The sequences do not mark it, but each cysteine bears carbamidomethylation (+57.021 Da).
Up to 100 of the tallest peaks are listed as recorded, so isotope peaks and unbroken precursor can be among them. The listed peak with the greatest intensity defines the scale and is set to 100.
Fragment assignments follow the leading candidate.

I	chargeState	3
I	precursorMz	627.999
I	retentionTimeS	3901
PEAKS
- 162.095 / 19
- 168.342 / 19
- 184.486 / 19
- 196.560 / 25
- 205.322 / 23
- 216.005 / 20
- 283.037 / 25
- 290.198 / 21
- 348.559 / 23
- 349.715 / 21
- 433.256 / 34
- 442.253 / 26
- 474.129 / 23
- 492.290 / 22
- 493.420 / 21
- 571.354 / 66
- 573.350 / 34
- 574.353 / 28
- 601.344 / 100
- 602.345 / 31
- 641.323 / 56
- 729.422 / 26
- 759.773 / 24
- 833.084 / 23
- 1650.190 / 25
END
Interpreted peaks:
571.354: y5
729.422: y7 +AS
641.323: y12^2+
433.256: b3 +RIY
601.344: b5 +PA
573.350: a5
602.345: b5 isotope
Call: RIYPAPPNEDASPVSLR [probable]
Modified residues: none
Formula: C83H132N24O26
Matched intensity: 46%
Cleavages seen: 4 of 16
Protein match: Transketolase (TKT, A0A671VZ43)
Protein's organism: Sparus aurata
Precursor neutral mass: 1880.975 Da
Residues whose order the peaks leave open: R1-Y3, P4-A5, P6-D10, A11-S12, P13-R17

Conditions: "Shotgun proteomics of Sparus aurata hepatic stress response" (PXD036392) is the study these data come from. The biological material was derived from Sparus aurata. Conditions of this sample: material: liver; trial: net handling; time: 45 days. The digestion used trypsin. Spectra from Q Exactive.